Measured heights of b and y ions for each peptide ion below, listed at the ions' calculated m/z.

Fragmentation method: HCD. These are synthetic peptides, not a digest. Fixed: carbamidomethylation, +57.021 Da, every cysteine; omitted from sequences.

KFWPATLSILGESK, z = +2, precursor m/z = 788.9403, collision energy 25
147.11:1 = y1
234.14:11 = y2
276.17:15 = b2
420.21:7 = y4
462.25:51 = b3
533.29:4 = y5
558.32:10 = y11++
630.34:3 = b5
646.38:2 = y6
651.36:42 = y12++
672.37:3 = b12++
724.89:3 = y13++
731.39:2 = b6
733.41:6 = y7
844.47:2 = b7
846.49:6 = y8
947.54:5 = y9
1018.58:6 = y10
1044.59:4 = b9
1115.63:100 = y11
1157.67:4 = b10
1214.69:1 = b11
1301.71:27 = y12
1343.74:8 = b12
1430.77:3 = b13
1448.78:14 = y13

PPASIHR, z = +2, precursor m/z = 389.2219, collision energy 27
175.12:24 = y1
195.11:4 = b2
292.17:4 = y5++
312.18:6 = y2
340.70:100 = y6++
425.26:2 = y3
466.27:1 = b5
512.29:20 = y4
583.33:29 = y5
603.32:6 = b6
680.38:82 = y6

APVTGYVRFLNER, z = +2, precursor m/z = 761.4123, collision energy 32
169.10:53 = b2
175.12:100 = y1
268.17:27 = b3
304.16:7 = y2
369.21:14 = b4
418.20:11 = y3
426.23:2 = b5
531.29:11 = y4
548.80:4 = y8++
577.31:12 = y9++
589.30:8 = b6
627.83:11 = y10++
674.36:3 = b12++
677.37:9 = y11++
678.36:30 = y5
688.37:6 = b7
725.89:30 = y12++
844.47:13 = b8
933.53:2 = y7
991.54:5 = b9
1104.62:8 = b10
1153.61:8 = y9
1218.66:10 = b11
1254.66:6 = y10
1347.71:51 = b12

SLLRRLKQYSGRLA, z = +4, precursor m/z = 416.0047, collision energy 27
201.12:2 = b2
203.14:1 = y2
252.15:1 = y5++
332.55:1 = b8+++
386.91:1 = b9+++
415.92:5 = b10+++
416.26:100 = y4
434.30:6 = b7++
486.96:2 = b12+++
487.63:2 = y12+++
498.33:4 = b8++
503.29:16 = y5
518.30:5 = y9++
525.33:2 = y13+++
579.86:1 = b9++
666.36:4 = y6

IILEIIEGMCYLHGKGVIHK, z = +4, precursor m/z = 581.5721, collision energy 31
147.11:29 = y1
227.18:73 = b2
284.17:25 = y2
340.26:16 = b3
397.26:4 = y3
469.30:72 = b4
494.81:3 = y9++
500.59:3 = y13+++
553.35:10 = y5
576.34:15 = y10++
656.35:48 = y11++
738.46:21 = y7
750.38:100 = y13++
814.91:88 = y14++
871.45:33 = y15++
875.52:18 = y8
927.99:16 = y16++
992.51:11 = y17++

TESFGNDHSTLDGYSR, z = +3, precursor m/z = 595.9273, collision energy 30
175.12:6 = y1
231.10:42 = b2
262.15:5 = y2
318.13:7 = b3
425.21:2 = y3
482.24:22 = y4
518.25:7 = y9++
575.76:4 = y10++
597.26:11 = y5
632.78:4 = y11++
652.77:4 = b12++
661.29:32 = y12++
710.35:6 = y6
734.83:23 = y13++
778.34:100 = y14++
811.39:8 = y7
842.86:5 = y15++
898.43:16 = y8
1035.49:5 = y9
1150.51:2 = y10

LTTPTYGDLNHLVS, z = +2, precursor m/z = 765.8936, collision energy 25
106.05:1 = y1
205.12:3 = y2
215.14:13 = b2
316.19:3 = b3
318.20:1 = y3
413.24:1 = b4
455.26:4 = y4
514.29:2 = b5
559.78:1 = y10++
569.30:3 = y5
607.30:5 = b11++
608.30:100 = y11++
658.83:61 = y12++
663.84:9 = b12++
677.35:3 = b6
682.39:6 = y6
709.35:2 = y13++
713.37:12 = b13++
734.37:1 = b7
797.42:3 = y7
849.40:1 = b8
854.44:19 = y8
1017.50:12 = y9
1076.53:1 = b10
1118.55:6 = y10
1213.58:2 = b11
1215.60:60 = y11
1316.65:12 = y12
1326.67:2 = b12
1417.70:1 = y13

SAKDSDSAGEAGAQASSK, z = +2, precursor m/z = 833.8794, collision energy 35
234.14:46 = y2
321.18:82 = y3
392.21:83 = y4
402.20:100 = b4
489.23:47 = b5
648.33:79 = y7
719.37:96 = y8
754.84:67 = y16++
905.43:46 = y10
976.47:51 = y11
1063.50:88 = y12
1265.56:67 = y14
1380.59:52 = y15

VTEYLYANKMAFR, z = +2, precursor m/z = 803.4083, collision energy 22
175.12:17 = y1
330.17:13 = b3
393.22:12 = y3
493.23:20 = b4
524.26:18 = y4
557.30:18 = y9++
606.31:39 = b5
638.83:49 = y10++
703.35:60 = y11++
753.87:51 = y12++
766.40:16 = y6
837.44:74 = y7
1000.50:100 = y8
1113.59:31 = y9
1276.65:14 = y10

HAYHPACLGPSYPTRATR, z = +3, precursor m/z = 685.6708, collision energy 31
175.12:6 = y1
209.10:31 = b2
351.21:1 = y6++
372.17:16 = b3
419.18:1 = b7++
504.23:1 = b9++
509.23:11 = b4
553.29:1 = y10++
609.83:1 = y11++
677.80:1 = b12++
689.85:3 = y12++
701.41:2 = y6
725.37:11 = y13++
773.89:100 = y14++
842.42:36 = y15++
890.42:1 = b16++
923.95:46 = y16++
950.43:1 = b8
959.47:13 = y17++

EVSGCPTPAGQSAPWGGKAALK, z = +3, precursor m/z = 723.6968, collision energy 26
147.11:1 = y1
229.12:7 = b2
260.20:1 = y2
316.15:2 = b3
331.23:1 = y3
373.17:1 = b4
402.27:1 = y4
464.27:9 = y9++
499.79:1 = y10++
530.37:1 = y5
533.20:5 = b5
543.31:1 = y11++
587.39:1 = y6
607.34:1 = y12++
630.26:1 = b6
635.85:2 = y13++
644.41:2 = y7
671.37:1 = y14++
719.89:42 = y15++
731.30:1 = b7
770.42:5 = y16++
818.94:100 = y17++
830.49:1 = y8
898.96:7 = y18++
927.47:5 = y19++
927.54:15 = y9
955.45:1 = b20++
970.99:28 = y20++
998.58:2 = y10
1085.61:3 = y11
1171.50:1 = b12
1213.67:1 = y12
1242.54:1 = b13
1270.69:2 = y13
1341.73:1 = y14
1438.78:3 = y15
1636.88:1 = y17